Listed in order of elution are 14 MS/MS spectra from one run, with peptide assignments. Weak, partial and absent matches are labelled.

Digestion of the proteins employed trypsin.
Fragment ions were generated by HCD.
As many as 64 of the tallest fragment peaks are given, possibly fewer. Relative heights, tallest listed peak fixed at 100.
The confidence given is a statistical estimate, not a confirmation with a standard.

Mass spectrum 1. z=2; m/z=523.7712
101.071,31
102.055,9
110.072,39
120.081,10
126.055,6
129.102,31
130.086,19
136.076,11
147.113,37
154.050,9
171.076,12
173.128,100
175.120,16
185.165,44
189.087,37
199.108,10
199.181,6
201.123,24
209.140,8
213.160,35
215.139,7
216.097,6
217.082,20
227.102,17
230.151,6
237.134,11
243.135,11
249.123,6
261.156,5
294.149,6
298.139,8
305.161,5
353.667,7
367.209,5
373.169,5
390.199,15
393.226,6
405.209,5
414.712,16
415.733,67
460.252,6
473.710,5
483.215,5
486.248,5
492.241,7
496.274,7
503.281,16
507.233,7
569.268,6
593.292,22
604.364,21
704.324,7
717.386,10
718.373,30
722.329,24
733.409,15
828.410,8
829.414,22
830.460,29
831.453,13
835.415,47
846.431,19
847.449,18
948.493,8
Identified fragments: 102.055 -> E immonium | 129.102 -> y1-H2O | 130.086 -> y1-NH3 | 147.113 -> y1 | 189.087 -> a2 | 217.082 -> b2 | 230.151 -> y2-H2O | 298.139 -> int(PEA) | 367.209 -> y7 2+ | 415.733 -> y8 2+ | 604.364 -> y6 | 733.409 -> y7 | 830.460 -> y8
Candidate sequences:
* SEPEATLATK [probable]
Mods: none
Precursor mass error: -1.2 ppm

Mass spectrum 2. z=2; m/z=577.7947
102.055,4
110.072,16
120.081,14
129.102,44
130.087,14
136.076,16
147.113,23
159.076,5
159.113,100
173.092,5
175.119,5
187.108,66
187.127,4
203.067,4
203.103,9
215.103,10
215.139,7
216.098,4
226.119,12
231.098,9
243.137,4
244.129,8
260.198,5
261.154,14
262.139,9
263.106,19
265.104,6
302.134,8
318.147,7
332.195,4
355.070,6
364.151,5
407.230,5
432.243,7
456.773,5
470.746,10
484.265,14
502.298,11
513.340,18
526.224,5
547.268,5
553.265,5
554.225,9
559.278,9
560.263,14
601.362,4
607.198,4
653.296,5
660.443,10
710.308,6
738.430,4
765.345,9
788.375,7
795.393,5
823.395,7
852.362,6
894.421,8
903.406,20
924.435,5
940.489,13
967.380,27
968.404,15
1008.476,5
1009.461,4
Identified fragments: 110.072 -> H immonium | 129.102 -> y1-H2O | 130.087 -> y1-NH3 | 147.113 -> y1 | 187.108 -> a2 | 215.103 -> b2 | 243.137 -> y5-NH3 2+ | 244.129 -> y2-NH3 | 261.154 -> y2 | 302.134 -> b3 | 318.147 -> b6-H2O 2+ | 332.195 -> y3 | 470.746 -> y9 2+ | 502.298 -> y5 | 526.224 -> a5 | 554.225 -> b5 | 601.362 -> y6 | 653.296 -> b6 | 710.308 -> b7 | 738.430 -> y7 | 823.395 -> b8 | 894.421 -> b9 | 940.489 -> y9 | 1008.476 -> b10
Candidate sequences:
* DVSDHVGLANK [confident]
Mods: none
Precursor mass error: +1.8 ppm

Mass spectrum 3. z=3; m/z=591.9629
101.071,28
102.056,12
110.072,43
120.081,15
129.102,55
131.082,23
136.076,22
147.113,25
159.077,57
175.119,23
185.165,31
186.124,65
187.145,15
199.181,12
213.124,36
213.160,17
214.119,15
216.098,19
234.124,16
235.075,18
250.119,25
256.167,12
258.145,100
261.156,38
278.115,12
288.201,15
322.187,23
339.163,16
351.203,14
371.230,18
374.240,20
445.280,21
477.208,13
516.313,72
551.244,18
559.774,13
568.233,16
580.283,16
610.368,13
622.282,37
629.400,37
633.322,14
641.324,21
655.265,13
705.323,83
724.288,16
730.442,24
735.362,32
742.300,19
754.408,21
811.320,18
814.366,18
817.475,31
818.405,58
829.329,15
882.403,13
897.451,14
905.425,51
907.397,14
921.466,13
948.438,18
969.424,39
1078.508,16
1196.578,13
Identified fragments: 101.071 -> Q immonium | 102.056 -> E immonium | 110.072 -> H immonium | 129.102 -> y1-H2O | 131.082 -> y2 2+ | 147.113 -> y1 | 256.167 -> int(IAA) | 261.156 -> y2 | 374.240 -> y3 | 445.280 -> y4 | 516.313 -> y5 | 568.233 -> b5 | 629.400 -> y6 | 655.265 -> b6 | 724.288 -> b7-H2O | 730.442 -> y7 | 742.300 -> b7 | 811.320 -> b8-H2O | 814.366 -> b16 2+ | 817.475 -> y8 | 829.329 -> b8
Candidate sequences:
* TAHEESSSQSTIAALNK [probable]
Mods: none
Precursor mass error: +7.2 ppm

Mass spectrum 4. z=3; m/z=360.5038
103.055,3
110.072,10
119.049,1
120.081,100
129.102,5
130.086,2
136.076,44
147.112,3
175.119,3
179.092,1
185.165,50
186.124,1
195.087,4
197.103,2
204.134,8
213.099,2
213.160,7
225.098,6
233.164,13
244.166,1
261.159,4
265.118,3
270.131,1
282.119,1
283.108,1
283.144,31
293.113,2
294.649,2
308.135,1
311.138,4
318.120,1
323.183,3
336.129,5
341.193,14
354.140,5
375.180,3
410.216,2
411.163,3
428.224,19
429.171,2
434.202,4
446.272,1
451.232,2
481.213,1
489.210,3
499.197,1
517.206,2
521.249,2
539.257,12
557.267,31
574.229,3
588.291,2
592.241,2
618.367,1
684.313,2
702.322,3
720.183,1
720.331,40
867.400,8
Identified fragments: 110.072 -> H immonium | 120.081 -> F immonium | 175.119 -> y1 | 294.649 -> y4 2+ | 434.202 -> y3-NH3 | 451.232 -> y3 | 481.213 -> y7-NH3 2+ | 588.291 -> y4
Candidate sequences:
* TNFEHFER [likely]

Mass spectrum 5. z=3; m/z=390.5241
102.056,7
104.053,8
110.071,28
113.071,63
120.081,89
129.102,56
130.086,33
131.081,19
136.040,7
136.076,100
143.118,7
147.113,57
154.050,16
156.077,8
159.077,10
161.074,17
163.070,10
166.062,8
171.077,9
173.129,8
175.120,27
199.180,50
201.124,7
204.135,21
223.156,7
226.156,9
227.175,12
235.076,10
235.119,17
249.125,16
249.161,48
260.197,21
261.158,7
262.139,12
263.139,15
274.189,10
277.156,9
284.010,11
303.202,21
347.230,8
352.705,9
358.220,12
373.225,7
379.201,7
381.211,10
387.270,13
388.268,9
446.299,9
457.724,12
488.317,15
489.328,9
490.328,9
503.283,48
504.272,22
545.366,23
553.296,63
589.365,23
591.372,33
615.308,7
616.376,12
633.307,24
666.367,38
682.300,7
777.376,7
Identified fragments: 102.056 -> E immonium | 110.071 -> H immonium | 129.102 -> y1-H2O | 130.086 -> y1-NH3 | 131.081 -> a2 | 147.113 -> y1 | 159.077 -> b2 | 262.139 -> y2 | 457.724 -> y7 2+ | 777.376 -> y6
Candidate sequences:
* GTPHEWSIDK [probable]
Mods: none
Precursor mass error: -0.7 ppm

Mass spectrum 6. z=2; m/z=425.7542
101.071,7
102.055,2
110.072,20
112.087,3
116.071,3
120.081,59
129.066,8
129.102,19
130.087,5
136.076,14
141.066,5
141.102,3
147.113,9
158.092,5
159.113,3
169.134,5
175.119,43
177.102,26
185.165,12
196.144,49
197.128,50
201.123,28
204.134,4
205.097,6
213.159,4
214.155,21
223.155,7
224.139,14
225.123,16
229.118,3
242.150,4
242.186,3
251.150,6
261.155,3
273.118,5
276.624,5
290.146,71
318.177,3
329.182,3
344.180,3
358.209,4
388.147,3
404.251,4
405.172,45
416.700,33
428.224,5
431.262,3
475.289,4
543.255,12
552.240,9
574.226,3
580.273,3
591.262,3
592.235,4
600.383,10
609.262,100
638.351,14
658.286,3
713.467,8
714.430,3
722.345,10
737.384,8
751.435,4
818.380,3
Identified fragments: 129.102 -> y1-H2O | 130.087 -> y1-NH3 | 136.076 -> Y immonium | 147.113 -> y1 | 185.165 -> a2 | 213.159 -> b2 | 242.186 -> y2-H2O | 358.209 -> b3-H2O | 404.251 -> y4 | 475.289 -> y5 | 638.351 -> y6 | 751.435 -> y7
Candidate sequences:
* VLYASGIK [probable]
Mods: none
Precursor mass error: -2.5 ppm
Likely co-fragmented peptide: QLGFDDR, 2+, precursor 425.71. Ions: 175.119 -> y1 | 242.150 -> b2 | 290.146 -> y2 | 405.172 -> y3 | 552.240 -> y4 | 609.262 -> y5 | 722.345 -> y6

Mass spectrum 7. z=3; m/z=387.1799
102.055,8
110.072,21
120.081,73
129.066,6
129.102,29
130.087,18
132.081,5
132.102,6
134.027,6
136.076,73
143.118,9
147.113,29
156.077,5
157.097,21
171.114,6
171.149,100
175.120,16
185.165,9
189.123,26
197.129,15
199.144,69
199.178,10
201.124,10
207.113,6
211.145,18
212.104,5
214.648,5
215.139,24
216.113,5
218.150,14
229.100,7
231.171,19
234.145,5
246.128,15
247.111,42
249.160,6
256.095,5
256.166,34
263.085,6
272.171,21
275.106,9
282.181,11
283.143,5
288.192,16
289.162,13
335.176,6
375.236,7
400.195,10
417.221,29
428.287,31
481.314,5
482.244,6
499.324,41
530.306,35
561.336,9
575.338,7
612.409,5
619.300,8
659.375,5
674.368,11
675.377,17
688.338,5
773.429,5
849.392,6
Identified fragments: 102.055 -> E immonium | 110.072 -> H immonium | 120.081 -> F immonium | 129.102 -> y1-H2O | 130.087 -> y1-NH3 | 136.076 -> Y immonium | 147.113 -> y1 | 283.143 -> a2 | 335.176 -> y3 | 482.244 -> y4 | 619.300 -> y5 | 849.392 -> y7
Candidate sequences:
* FYTEHFGMK [confident]
Mods: none
Precursor mass error: +0.9 ppm

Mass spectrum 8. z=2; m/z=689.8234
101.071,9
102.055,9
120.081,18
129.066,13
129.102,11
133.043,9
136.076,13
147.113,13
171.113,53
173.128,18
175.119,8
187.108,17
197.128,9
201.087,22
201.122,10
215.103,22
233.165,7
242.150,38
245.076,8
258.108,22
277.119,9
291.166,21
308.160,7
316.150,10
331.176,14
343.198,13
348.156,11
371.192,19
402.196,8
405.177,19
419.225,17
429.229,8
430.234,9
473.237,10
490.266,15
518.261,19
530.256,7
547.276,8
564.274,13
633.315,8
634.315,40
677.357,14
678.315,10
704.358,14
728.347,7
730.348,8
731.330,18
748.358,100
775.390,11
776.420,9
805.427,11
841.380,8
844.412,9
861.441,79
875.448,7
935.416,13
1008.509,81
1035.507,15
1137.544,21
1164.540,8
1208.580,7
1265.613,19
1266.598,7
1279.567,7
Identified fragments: 101.071 -> Q immonium | 102.055 -> E immonium | 133.043 -> C(cam) immonium | 173.128 -> a2 | 175.119 -> y1 | 201.122 -> b2 | 316.150 -> b3 | 633.315 -> y5 | 704.358 -> y6 | 775.390 -> y7 | 935.416 -> y8
Candidate sequences:
* SLDQC(cam)AASLEER [probable]
Mods: carbamidomethylation on C5
Precursor mass error: +9.3 ppm

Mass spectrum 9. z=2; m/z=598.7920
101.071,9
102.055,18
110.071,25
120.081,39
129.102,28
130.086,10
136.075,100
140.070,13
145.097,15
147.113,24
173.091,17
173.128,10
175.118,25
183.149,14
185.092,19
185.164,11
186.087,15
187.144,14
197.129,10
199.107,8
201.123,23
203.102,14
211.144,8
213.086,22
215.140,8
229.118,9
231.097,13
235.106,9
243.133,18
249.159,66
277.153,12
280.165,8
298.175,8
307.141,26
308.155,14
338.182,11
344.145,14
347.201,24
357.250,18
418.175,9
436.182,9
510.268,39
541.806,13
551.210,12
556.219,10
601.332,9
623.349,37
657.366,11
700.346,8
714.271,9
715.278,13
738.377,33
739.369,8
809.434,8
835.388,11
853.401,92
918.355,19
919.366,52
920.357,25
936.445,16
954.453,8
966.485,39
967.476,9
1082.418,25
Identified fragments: 102.055 -> a1 | 136.075 -> Y immonium | 175.118 -> y1 | 203.102 -> a2 | 213.086 -> b2-H2O | 231.097 -> b2 | 344.145 -> int(IDD) | 347.201 -> y3 | 510.268 -> y4 | 556.219 -> b5-H2O | 623.349 -> y5 | 738.377 -> y6 | 835.388 -> y7-H2O | 853.401 -> y7 | 966.485 -> y8
Candidate sequences:
* ETIDDLYTAR [confident]
Mods: none
Precursor mass error: -2.2 ppm

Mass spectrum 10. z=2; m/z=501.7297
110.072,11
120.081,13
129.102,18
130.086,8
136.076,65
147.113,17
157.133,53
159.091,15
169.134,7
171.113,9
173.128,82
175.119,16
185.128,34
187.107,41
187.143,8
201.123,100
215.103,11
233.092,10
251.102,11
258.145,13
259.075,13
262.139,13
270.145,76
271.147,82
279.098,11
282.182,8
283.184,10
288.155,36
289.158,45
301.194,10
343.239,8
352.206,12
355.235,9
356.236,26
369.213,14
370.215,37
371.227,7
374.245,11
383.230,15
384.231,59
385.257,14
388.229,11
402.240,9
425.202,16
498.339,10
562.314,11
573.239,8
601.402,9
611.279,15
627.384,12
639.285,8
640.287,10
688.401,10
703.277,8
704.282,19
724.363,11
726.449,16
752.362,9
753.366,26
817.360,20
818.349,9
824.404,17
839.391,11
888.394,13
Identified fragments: 129.102 -> y1-H2O | 130.086 -> y1-NH3 | 136.076 -> Y immonium | 147.113 -> y1 | 159.091 -> W immonium | 251.102 -> a2 | 262.139 -> y2 | 279.098 -> b2 | 425.202 -> y3 | 611.279 -> y4 | 724.363 -> y5 | 839.391 -> y6
Candidate sequences:
* YDIWYDK [probable]
Mods: none
Precursor mass error: -4.6 ppm

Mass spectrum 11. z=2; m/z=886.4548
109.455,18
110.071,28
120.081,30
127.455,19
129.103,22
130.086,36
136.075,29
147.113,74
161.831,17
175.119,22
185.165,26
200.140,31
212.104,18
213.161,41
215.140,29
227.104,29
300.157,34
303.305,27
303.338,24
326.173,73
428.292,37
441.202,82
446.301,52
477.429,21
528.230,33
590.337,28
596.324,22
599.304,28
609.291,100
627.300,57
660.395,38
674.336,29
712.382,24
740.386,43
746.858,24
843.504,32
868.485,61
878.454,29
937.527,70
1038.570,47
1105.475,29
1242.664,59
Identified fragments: 110.071 -> H immonium | 120.081 -> F immonium | 129.103 -> y1-H2O | 130.086 -> y1-NH3 | 147.113 -> y1 | 300.157 -> b3 | 590.337 -> y5 | 937.527 -> y8 | 1038.570 -> y9 | 1242.664 -> y11
Candidate sequences:
* IADTEGFTPLHWGTVK [probable]
Mods: none
Precursor mass error: +0.5 ppm

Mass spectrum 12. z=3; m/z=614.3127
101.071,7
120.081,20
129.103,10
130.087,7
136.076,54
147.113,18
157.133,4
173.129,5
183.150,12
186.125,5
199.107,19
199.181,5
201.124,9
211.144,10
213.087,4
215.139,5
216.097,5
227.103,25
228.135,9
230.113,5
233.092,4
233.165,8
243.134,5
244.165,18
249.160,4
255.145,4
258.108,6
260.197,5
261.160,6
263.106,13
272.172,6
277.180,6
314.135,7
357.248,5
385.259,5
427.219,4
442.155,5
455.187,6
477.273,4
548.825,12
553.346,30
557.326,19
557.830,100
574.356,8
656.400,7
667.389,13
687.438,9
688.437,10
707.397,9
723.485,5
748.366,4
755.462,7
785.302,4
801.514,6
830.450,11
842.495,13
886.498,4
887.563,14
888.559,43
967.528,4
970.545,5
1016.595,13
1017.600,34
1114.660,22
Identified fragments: 101.071 -> a1 | 136.076 -> Y immonium | 213.087 -> b2-NH3 | 230.113 -> b2 | 255.145 -> y2-NH3 | 272.172 -> y2 | 277.180 -> y5 2+ | 385.259 -> y3 | 442.155 -> b4-NH3 | 553.346 -> y5 | 667.389 -> y6 | 785.302 -> b6 | 830.450 -> y7
Candidate sequences:
* QTNDYYILYNPALPR [confident]
Mods: none
Precursor mass error: +0.4 ppm
Likely co-fragmented peptide: IPESLINSLIK, 2+, precursor 613.87. Ions: 147.113 -> y1 | 211.144 -> b2 | 260.197 -> y2 | 427.219 -> b4 | 574.356 -> y5 | 687.438 -> y6 | 1016.595 -> y9

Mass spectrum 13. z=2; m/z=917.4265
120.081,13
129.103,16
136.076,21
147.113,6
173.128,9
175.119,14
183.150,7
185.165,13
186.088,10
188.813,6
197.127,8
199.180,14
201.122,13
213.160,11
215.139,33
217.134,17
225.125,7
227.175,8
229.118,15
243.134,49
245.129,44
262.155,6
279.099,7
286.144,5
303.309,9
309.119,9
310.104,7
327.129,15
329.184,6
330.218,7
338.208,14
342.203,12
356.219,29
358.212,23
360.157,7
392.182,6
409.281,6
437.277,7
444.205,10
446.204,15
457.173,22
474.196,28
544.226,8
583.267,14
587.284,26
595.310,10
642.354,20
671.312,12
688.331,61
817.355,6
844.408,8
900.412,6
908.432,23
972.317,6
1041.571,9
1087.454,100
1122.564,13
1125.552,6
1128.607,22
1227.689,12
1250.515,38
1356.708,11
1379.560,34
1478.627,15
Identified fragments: 120.081 -> F immonium | 136.076 -> Y immonium | 175.119 -> y1 | 185.165 -> int(LV-CO) | 199.180 -> int(LL-CO) | 201.122 -> int(VE-CO) | 213.160 -> int(LV) | 215.139 -> a2 | 225.125 -> b2-H2O | 227.175 -> int(LL) | 229.118 -> int(VE) | 243.134 -> b2 | 279.099 -> int(YD) | 338.208 -> b3-H2O | 342.203 -> int(LVE) | 356.219 -> b3 | 392.182 -> int(VEY) | 437.277 -> b4-H2O | 544.226 -> y8 2+ | 583.267 -> y4 | 1087.454 -> y8 | 1250.515 -> y9 | 1379.560 -> y10 | 1478.627 -> y11
Candidate sequences:
* ELLVEYPEYDC(cam)FTR [confident]
Mods: carbamidomethylation on C11
Precursor mass error: +5.1 ppm

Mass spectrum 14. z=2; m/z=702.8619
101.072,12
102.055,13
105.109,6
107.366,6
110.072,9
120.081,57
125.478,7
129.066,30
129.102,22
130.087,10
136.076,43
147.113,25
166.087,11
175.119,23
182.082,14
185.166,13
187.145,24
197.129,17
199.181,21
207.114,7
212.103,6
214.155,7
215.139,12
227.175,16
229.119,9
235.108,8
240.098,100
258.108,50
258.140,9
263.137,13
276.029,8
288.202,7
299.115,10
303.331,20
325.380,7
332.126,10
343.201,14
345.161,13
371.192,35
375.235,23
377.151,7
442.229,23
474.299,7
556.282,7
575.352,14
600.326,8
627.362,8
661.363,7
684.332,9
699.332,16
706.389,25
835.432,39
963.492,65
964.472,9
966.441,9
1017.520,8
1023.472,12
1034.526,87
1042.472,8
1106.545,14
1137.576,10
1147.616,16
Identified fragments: 101.072 -> Q immonium | 102.055 -> a1 | 175.119 -> y1 | 240.098 -> b2-H2O | 258.108 -> b2 | 288.202 -> y2 | 343.201 -> a3 | 371.192 -> b3 | 375.235 -> y3 | 442.229 -> b4 | 474.299 -> y4 | 575.352 -> y5 | 699.332 -> b6 | 706.389 -> y6 | 835.432 -> y7 | 963.492 -> y8 | 1034.526 -> y9 | 1147.616 -> y10
Candidate sequences:
* (ac)-SQIAQEMTVSLR [confident]
Mods: acetylation on the N-terminus
Precursor mass error: +1.0 ppm